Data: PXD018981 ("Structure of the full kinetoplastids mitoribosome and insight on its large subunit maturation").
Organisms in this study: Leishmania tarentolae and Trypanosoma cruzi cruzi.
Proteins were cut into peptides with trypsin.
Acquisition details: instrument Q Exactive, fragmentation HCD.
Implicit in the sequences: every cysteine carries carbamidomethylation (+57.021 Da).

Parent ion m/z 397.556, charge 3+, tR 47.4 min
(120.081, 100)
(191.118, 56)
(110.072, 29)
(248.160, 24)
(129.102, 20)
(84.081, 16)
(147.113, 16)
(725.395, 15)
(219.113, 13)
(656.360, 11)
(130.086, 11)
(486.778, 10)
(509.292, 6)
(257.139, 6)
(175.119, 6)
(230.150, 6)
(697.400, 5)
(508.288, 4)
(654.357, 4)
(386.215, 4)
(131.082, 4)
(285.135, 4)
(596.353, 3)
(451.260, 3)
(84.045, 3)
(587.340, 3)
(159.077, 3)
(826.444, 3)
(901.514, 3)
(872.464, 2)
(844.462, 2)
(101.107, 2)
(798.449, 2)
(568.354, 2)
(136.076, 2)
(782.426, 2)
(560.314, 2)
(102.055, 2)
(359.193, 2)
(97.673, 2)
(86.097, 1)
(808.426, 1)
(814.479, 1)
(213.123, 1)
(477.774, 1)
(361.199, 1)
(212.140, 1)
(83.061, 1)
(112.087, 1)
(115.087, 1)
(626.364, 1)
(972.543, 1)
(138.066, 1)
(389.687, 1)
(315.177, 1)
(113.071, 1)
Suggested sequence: AFASARPLETK [0.99]
Molecular formula: C53H87N15O16
Calculated monoisotopic mass: 1189.6455 Da
Matched intensity: 72%
Cleavages seen: 7 of 10
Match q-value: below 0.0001
Source protein: Uncharacterized protein (LtaPh_3658400, A0A640L1K6)
Protein positions: 233-243
Species: Leishmania tarentolae
Residues whose order the peaks leave open: A5-R6, P7-E9
Peak labels: {"imm E-H2O": 84.045, "imm K-NH3": 84.081, "imm L/I": 86.097, "imm K": 101.107, "imm E": 102.055, "imm R-NH3": 112.087, "imm F": 120.081, "y1-H2O": 129.102, "y1-NH3": 130.086, "int. AS-CO": 131.082, "y1": 147.113, "int. AS": 159.077, "a2": 191.118, "b2": 219.113, "y2-H2O": 230.150, "y2": 248.160, "int. SAR": 315.177, "y3-H2O": 359.193, "int. ASAR": 386.215, "y8(2+)": 451.260, "y9-H2O(2+)": 477.774, "y9(2+)": 486.778, "y10(2+)": 560.314, "y5": 587.340, "y7": 814.479, "y8": 901.514, "y9": 972.543}